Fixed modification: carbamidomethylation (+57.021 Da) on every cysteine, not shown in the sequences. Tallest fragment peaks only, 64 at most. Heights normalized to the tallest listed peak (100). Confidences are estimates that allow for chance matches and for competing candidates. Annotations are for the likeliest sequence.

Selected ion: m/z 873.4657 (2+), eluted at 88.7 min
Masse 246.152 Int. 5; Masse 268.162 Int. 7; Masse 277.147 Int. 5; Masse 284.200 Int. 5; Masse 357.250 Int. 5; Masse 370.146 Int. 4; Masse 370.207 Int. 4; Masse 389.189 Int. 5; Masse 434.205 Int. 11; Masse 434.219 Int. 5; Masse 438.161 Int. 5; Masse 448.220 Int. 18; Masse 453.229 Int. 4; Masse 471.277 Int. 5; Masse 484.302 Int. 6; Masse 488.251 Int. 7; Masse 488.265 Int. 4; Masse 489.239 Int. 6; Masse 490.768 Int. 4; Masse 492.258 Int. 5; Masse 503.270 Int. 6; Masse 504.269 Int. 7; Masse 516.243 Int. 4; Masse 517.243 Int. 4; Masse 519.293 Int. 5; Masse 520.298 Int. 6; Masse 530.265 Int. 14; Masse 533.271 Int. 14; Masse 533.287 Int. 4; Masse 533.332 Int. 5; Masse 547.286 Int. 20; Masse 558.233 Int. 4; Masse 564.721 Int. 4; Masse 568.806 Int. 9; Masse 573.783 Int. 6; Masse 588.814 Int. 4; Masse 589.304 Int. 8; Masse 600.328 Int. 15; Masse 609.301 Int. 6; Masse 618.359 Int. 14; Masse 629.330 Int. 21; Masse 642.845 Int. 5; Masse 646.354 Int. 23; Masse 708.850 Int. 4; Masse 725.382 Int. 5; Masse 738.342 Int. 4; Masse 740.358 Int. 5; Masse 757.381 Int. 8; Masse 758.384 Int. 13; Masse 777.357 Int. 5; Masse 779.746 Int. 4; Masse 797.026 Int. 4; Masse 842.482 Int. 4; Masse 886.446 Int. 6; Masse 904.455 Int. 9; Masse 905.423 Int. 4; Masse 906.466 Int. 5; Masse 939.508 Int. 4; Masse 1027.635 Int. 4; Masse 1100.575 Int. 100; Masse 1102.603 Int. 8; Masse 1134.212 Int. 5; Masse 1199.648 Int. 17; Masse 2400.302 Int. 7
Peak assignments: y2 = 246.152, y5 = 589.304, y7 = 757.381, y8 = 904.455, y10 = 1100.575, y11 = 1199.648, y11²⁺ = 600.328, b4 = 448.220, b5 = 547.286, b6 = 646.354, b8 = 842.482, y7-NH3 = 740.358, y8-H2O = 886.446, b5-NH3 = 530.265, b6-NH3 = 629.330, a5 = 519.293, a6 = 618.359, internal-GNVV = 370.207, internal-YGNV = 434.205
Likeliest peptide: LYGNVVPVFPADLDAR
ID confidence: 0.90
Chemical formula: C81H124N20O23; Theoretical neutral mass: 1744.9148 Da; Error: +1.2 ppm; Intensity explained: 56%; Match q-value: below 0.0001; Source protein: Probable allantoicase (SPAC1F7.09c, Q09913); Protein's organism: Schizosaccharomyces pombe; Precursor neutral mass: 1744.917 Da

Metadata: Material from Schizosaccharomyces pombe 927 was analysed. The proteins underwent trypsin digestion. Run on timsTOF Pro.